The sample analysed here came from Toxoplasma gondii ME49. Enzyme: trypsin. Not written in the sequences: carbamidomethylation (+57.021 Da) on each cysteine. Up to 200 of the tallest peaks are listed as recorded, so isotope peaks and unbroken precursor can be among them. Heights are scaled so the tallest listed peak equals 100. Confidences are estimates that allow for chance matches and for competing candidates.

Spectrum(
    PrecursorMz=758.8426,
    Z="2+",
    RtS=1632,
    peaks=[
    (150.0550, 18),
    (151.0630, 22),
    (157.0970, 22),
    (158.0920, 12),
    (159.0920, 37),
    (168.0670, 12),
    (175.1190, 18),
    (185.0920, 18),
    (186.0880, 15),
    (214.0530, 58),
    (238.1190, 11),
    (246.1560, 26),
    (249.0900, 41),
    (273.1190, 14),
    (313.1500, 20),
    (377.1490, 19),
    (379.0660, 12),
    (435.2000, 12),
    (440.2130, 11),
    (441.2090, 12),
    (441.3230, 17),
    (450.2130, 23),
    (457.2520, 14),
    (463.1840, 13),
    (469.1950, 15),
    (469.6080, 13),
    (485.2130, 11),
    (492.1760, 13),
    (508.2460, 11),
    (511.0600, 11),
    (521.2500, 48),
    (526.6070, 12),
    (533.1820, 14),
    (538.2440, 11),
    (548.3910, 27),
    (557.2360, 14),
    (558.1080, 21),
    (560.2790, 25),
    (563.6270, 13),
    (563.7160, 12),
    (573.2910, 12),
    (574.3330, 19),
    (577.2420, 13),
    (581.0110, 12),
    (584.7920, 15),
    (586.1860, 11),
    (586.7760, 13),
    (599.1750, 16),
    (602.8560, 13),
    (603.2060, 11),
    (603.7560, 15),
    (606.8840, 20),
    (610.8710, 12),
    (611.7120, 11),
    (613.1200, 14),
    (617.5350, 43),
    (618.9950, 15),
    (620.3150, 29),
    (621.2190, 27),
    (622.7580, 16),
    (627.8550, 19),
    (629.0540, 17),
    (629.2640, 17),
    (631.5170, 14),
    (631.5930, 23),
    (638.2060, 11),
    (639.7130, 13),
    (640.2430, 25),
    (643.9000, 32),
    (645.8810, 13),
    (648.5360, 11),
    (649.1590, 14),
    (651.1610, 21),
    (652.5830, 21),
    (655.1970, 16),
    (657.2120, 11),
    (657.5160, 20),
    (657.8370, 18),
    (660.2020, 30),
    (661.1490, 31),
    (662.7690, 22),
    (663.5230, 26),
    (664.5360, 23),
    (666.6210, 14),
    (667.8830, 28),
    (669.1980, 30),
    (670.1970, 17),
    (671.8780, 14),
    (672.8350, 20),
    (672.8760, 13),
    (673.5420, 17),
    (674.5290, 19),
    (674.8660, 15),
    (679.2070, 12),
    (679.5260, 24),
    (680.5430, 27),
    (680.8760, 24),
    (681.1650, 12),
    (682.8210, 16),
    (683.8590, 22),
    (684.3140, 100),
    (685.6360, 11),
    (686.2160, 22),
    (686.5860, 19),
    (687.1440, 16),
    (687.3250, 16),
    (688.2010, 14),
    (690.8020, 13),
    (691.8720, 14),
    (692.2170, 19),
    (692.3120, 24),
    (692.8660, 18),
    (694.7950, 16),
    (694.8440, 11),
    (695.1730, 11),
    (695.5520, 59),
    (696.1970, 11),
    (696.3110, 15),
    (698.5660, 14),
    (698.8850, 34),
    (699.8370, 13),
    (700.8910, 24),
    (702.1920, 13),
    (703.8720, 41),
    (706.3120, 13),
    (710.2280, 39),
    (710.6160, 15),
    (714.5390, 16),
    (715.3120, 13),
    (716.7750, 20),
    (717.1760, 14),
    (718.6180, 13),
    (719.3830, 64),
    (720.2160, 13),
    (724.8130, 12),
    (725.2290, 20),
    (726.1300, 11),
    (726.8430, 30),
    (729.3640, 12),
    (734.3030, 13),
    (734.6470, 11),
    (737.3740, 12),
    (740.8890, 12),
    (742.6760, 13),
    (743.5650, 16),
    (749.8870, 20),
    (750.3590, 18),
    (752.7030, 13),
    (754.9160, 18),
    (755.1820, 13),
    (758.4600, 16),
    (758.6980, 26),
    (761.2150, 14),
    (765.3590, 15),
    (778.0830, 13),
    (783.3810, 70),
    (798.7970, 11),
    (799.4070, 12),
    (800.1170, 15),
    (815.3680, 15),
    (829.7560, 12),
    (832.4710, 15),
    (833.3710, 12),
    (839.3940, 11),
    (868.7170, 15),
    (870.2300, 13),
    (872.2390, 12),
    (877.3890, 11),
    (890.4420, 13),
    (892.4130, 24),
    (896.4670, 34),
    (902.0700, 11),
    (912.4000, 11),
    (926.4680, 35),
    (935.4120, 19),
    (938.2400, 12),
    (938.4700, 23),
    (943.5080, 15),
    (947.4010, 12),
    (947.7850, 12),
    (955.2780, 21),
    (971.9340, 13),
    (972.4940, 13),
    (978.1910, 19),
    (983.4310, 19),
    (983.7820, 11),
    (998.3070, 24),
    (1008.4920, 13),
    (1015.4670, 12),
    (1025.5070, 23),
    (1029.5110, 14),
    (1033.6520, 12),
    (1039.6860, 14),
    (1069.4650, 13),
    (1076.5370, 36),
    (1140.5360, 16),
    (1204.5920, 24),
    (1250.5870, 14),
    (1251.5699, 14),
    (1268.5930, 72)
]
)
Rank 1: TM[Oxidation]QDEIVYAQM[Oxidation]R (prob. 99%)
Modifications: oxidation on M2 and oxidation on M11
Formula: C62H101N17O23S2
Error: +0.6 ppm
Intensity explained: 23%
Source protein: non-specific serine/threonine protein kinase (TGME49_253440, S8FAN7)
Position in protein: 1015-1026
Species: Toxoplasma gondii
Order not shown by the fragments: T1-M2, Q10-M11
Fragment assignments: 684.3140 -> y5+, 1268.5930 -> y10+, 783.3810 -> y6+, 719.3830 -> y6-CH4SO+, 521.2500 -> y4+, 249.0900 -> b2+, 1076.5370 -> y9-CH4SO+, 896.4670 -> y7+, 726.8430 -> prec-CH4SO++, 620.3150 -> y5-CH4SO+, 621.2190 -> b5+, 1204.5920 -> y10-CH4SO+, 450.2130 -> y3+, 1025.5070 -> y8+, 313.1500 -> b3-CH4SO+, 377.1490 -> b3+, 175.1190 -> y1+, 185.0920 -> b2-CH4SO+, 1140.5360 -> y9+, 815.3680 -> b7-H2O+, 832.4710 -> y7-CH4SO+, 1251.5699 -> y10-NH3+, 457.2520 -> y4-CH4SO+, 1250.5870 -> y10-H2O+, 706.3120 -> a6+, 734.3030 -> b6+, 492.1760 -> b4+, 833.3710 -> b7+, 158.0920 -> y1-NH3+, 603.2060 -> b5-H2O+